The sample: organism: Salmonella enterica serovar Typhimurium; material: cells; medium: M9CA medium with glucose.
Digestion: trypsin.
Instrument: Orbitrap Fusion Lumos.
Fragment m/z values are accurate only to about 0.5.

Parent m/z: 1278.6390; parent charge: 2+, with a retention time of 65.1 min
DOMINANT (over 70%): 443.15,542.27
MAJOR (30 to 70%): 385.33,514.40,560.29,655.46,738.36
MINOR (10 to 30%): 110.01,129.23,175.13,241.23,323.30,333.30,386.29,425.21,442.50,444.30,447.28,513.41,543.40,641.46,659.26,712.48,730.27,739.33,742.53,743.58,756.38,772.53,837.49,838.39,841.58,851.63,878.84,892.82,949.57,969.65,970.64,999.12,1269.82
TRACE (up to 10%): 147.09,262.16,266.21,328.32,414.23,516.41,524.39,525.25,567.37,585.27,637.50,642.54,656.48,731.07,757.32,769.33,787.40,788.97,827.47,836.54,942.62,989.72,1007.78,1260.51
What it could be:
- HKAEYTPH[Carbamidomethyl]VDTGDYIIVLNADK: less likely, 30%
- HK[Carbamidomethyl]AEYTPHVDTGDYIIVLNADK: less likely, 20%
- H[Carbamidomethyl]KAEYTPHVDTGDYIIVLNADK: less likely, 5%
- HKAEYTPHVDTGD[Carbamidomethyl]YIIVLNADK: less likely, 5%
Positional isomers that this scan does not fully resolve.
Observed mass: 2555.263 Da
Explained peaks, assuming the first: 542.27 [y5-H2O]; 560.29 [y5]; 659.26 [y6]; 543.40 [y5-H2O iso1]; 447.28 [y4]; 999.12 [b17 2+]; 1269.82 [parent-H2O 2+]; 333.30 [y3]; 712.48 [b6-H2O]; 730.27 [b6]; 129.23 [y1-H2O]; 772.53 [y7]; 641.46 [y6-H2O]; 836.54 [b14 2+]; 262.16 [y2]; 266.21 [b2]; 827.47 [b7]; 147.09 [y1]